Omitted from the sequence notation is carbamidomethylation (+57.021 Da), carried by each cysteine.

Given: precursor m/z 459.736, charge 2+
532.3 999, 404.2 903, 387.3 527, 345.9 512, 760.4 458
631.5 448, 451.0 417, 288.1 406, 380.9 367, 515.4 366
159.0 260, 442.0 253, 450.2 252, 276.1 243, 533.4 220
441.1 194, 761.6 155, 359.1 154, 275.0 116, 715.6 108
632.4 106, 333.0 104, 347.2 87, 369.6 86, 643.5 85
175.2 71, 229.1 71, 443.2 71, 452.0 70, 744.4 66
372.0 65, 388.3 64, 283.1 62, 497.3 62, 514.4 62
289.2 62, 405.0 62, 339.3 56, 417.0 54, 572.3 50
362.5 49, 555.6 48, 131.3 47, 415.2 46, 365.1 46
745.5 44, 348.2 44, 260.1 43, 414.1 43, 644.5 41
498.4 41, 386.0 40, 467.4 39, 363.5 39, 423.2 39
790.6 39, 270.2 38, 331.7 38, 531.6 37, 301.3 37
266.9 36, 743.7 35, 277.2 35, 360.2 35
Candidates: {"SAEVQGATR": 0.99}
Modifications: none | Chemical formula: C36H63N13O15 | Calculated mass: 917.4567 Da | Explained intensity: 69% | Bond coverage: 7 of 8 | Observed mass: 917.457 Da | Residues whose order the peaks leave open: S1-A2
Peak annotations:
532.3 999 [y5], 404.2 903 [y4], 387.3 527 [b4], 345.9 512 [n/a], 760.4 458 [y7]
631.5 448 [y6], 451.0 417 [precursor-H2O^2], 288.1 406 [b3], 380.9 367 [y7^2], 515.4 366 [b5]
159.0 260 [b2], 442.0 253 [n/a], 450.2 252 [n/a], 276.1 243 [y2], 533.4 220 [y5 isotope]
441.1 194 [n/a], 761.6 155 [y7 isotope], 359.1 154 [a4], 275.0 116 [n/a], 715.6 108 [n/a]
632.4 106 [y6 isotope], 333.0 104 [n/a], 347.2 87 [y3], 369.6 86 [n/a], 643.5 85 [b7]
175.2 71 [y1], 229.1 71 [n/a], 443.2 71 [n/a], 452.0 70 [n/a], 744.4 66 [b8]
372.0 65 [n/a], 388.3 64 [b4 isotope], 283.1 62 [n/a], 497.3 62 [b5-H2O], 514.4 62 [y5-H2O]
289.2 62 [n/a], 405.0 62 [n/a], 339.3 56 [n/a], 417.0 54 [n/a], 572.3 50 [b6]
362.5 49 [n/a], 555.6 48 [n/a], 131.3 47 [n/a], 415.2 46 [n/a], 365.1 46 [n/a]
745.5 44 [n/a], 348.2 44 [n/a], 260.1 43 [a3], 414.1 43 [n/a], 644.5 41 [b7 isotope]
498.4 41 [n/a], 386.0 40 [n/a], 467.4 39 [n/a], 363.5 39 [n/a], 423.2 39 [n/a]
790.6 39 [n/a], 270.2 38 [b3-H2O], 331.7 38 [n/a], 531.6 37 [n/a], 301.3 37 [n/a]
266.9 36 [n/a], 743.7 35 [n/a], 277.2 35 [n/a], 360.2 35 [n/a]

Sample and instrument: Peptides were produced with trypsin as the protease. Data acquired on LTQ Orbitrap Elite. Fragments were measured at unit resolution, so match them within 0.5 m/z.